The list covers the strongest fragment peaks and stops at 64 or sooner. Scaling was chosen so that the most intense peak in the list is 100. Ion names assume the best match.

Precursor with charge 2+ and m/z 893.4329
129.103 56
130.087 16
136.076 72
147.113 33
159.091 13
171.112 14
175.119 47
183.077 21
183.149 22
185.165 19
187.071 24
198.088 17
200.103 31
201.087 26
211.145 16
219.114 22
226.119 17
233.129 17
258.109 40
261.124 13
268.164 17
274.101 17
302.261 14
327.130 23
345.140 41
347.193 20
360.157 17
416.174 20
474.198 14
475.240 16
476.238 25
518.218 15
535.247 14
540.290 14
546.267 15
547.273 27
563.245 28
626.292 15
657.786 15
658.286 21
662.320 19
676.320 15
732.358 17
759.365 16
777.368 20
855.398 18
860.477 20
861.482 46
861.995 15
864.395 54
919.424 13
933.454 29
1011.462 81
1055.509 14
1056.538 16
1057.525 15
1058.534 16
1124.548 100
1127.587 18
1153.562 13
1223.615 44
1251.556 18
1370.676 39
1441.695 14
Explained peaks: 147.113 y1 +K, 347.193 y3 +AE, 476.238 y4 +E, 547.273 y5 +A, 676.320 y6 +E, 777.368 y7 +T, 864.395 y8 +S, 1011.462 y9 +F, 1124.548 y10 +L, 1223.615 y11 +V, 1370.676 y12 +F, 345.140 b4, 416.174 b5 +A, 563.245 b6 +F, 662.320 b7 +V, 129.103 y1-H2O, 130.087 y1-NH3, 198.088 b3-H2O, 327.130 b4-H2O, 183.077 EA-H2O internal, 187.071 GE internal, 201.087 EA internal, 219.114 AF internal, 258.109 GEA internal, 274.101 SGE internal
Proposed peptide: ASGEAFVLFSTEAEAEK (confidence 0.99)
Mods: none
Taxon: Ectocarpus siliculosus
Precursor neutral mass: 1784.851 Da
Order taken from the database: A1-E4, A15-E16

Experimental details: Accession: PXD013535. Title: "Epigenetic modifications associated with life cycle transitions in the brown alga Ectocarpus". Material from Ectocarpus siliculosus was analysed. Sample conditions: strain: Ec32; material: histones from isolated nuclei; extract: acid-extracted histones, SDS-PAGE gel band, protease digest. For digestion, trypsin was used. Instrument: Q Exactive HF-X (fragmentation by HCD).